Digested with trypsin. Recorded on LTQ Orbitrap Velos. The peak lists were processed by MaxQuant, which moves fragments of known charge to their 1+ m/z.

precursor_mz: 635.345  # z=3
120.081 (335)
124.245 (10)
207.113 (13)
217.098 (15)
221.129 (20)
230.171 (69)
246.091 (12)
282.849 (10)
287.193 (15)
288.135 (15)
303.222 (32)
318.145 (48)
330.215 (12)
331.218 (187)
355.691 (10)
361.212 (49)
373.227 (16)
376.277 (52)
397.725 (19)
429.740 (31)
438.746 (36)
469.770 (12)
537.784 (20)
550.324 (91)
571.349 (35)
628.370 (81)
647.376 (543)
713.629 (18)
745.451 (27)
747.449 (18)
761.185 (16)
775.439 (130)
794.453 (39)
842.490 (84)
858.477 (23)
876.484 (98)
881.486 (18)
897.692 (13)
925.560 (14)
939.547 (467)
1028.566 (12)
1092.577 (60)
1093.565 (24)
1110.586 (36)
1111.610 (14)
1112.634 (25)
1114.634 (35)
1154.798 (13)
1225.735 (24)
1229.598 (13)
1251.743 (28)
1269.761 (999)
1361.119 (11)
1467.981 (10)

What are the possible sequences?
[TMT6plex]-MPLGFTFSFPC[Propionamide]K[TMT6plex] - high

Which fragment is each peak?
376.277 = y1+, 550.324 = y2+, 647.376 = y3+, 794.453 = y4+, 397.725 = y4++, 881.486 = y5+, 361.212 = b1+, 571.349 = b3+, 628.370 = b4+, 775.439 = b5+, 876.484 = b6+, 1110.586 = b8+, 858.477 = b6-H2O+, 1092.577 = b8-H2O+, 747.449 = a5+, 120.081 = imm(F), 230.171 = cleaved tag

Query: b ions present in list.
b1, b3, b4, b5, b6 and b8.

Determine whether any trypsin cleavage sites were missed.
Missed cleavages: none.

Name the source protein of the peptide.
Hexokinase-1 (Hk1, P17710), residues 652 to 663.